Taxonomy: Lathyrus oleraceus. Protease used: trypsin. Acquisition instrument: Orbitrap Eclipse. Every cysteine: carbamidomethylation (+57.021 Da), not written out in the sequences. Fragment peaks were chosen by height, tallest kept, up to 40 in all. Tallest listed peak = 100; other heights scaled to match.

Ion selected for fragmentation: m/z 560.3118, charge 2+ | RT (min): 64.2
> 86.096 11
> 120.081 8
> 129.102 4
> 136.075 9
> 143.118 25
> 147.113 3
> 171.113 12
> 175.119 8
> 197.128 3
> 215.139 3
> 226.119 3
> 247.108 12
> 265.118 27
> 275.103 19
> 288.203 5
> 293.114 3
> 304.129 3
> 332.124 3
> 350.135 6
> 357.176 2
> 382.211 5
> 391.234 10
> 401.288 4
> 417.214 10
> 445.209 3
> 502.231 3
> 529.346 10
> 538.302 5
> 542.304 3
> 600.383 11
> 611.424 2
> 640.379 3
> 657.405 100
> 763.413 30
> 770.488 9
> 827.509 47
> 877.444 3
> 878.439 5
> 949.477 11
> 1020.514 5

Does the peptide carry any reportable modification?
No, none.

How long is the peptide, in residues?
10 residues long.

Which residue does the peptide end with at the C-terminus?
R (arginine).

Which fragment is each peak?
ion	m/z
y(1)	175.12
y(2)	288.20
y(3)	401.29
y(4)	529.35
y(5)	600.38
y(6)	657.41
y(7)	770.49
y(8)	827.51
b(2)	293.11
b(3)	350.14
y(6)-NH3	640.38
b(2)-H2O	275.10
b(3)-H2O	332.12
b(4)-H2O	445.21
b(5)-H2O	502.23
a(2)	265.12
immonium L/I	86.10
immonium Y	136.08

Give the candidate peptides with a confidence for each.
EYGIGAQILR - 0.99
Likely interfering peptide: VAADPQFPFK (2+, m/z 560.30): y(1) 147.11, b(2) 171.11, b(4) 357.18, y(3) 391.23, y(4) 538.30, y(6) 763.41, y(7) 878.44, y(8) 949.48, y(9) 1020.51